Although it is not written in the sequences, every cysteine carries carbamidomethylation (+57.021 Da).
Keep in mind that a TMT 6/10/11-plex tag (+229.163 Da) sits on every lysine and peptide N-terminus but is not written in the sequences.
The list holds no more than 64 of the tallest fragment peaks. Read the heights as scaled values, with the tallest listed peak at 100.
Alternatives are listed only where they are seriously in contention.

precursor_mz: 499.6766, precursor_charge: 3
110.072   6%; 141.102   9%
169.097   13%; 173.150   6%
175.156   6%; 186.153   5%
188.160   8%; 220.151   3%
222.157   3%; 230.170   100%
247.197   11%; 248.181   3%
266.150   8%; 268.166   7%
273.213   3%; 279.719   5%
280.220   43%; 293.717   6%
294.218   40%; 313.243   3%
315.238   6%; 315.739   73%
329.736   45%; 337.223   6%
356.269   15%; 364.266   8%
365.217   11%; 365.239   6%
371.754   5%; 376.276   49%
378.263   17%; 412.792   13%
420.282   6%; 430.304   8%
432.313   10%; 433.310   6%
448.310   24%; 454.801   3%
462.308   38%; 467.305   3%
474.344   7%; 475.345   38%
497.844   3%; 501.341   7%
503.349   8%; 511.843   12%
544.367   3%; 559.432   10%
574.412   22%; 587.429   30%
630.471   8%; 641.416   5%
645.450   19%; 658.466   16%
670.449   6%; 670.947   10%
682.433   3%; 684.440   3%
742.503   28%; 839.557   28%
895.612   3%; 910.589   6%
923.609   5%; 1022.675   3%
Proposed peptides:
- KAPPAVVK, secure, 99%
Mass error: +1.4 ppm
Matched intensity: 63%
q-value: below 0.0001
Residues the ladder does not order: none
Fragment annotation:
y1	376.276
y2	475.345
y3	574.412
y4	645.450
y5	742.503
y5^2	371.754
y6	839.557
y6^2	420.282
y7	910.589
b1	587.429
b1^2	294.218
b2	658.466
b2^2	329.736
b3^2	378.263
b5	923.609
b5^2	462.308
b6	1022.675
b6^2	511.843
a1	559.432
a2	630.471
a5	895.612
internal AP-CO	141.102
internal AP	169.097
internal APP	266.150
internal PAV	268.166
internal PPAV	365.217
intact tag	230.170

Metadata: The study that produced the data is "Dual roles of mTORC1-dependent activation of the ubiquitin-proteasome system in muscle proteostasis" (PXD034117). Sample species: Mus musculus. Sample details: material: skeletal muscle. Proteins were digested with trypsin. Measurements were performed with Q Exactive HF as the instrument.